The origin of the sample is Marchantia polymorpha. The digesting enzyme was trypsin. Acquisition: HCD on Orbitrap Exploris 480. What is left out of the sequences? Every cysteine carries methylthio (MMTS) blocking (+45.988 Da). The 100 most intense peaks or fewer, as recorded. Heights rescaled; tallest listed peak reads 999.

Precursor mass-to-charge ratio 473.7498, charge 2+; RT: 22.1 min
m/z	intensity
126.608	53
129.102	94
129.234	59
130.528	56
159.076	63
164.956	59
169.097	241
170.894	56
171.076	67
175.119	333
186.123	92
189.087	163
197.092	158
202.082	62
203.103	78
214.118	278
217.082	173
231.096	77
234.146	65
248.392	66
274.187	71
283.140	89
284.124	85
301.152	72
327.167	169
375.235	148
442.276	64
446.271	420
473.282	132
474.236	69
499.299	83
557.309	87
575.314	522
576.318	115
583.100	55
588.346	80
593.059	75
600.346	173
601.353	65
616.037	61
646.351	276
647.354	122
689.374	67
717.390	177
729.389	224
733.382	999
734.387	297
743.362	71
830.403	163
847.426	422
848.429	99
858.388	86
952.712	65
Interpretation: VNSAEATVR - 99%
Mods: none; Elemental formula: C38H67N13O15; Theoretical neutral mass: 945.4880 Da; Intensity explained: 62%; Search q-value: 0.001; Peptide ends: one end was not made by the enzyme
Fragment annotation: 175.119 (y1), 274.187 (y2), 375.235 (y3), 446.271 (y4), 575.314 (y5), 646.351 (y6), 733.382 (y7), 847.426 (y8), 214.118 (b2), 301.152 (b3), 557.309 (y5-H2O), 830.403 (y8-NH3), 197.092 (b2-NH3), 283.140 (b3-H2O), 284.124 (b3-NH3), 186.123 (a2), 159.076 (internal SA), 202.082 (internal NS), 576.318 (y5 isotope), 647.354 (y6 isotope), 734.387 (y7 isotope), 848.429 (y8 isotope)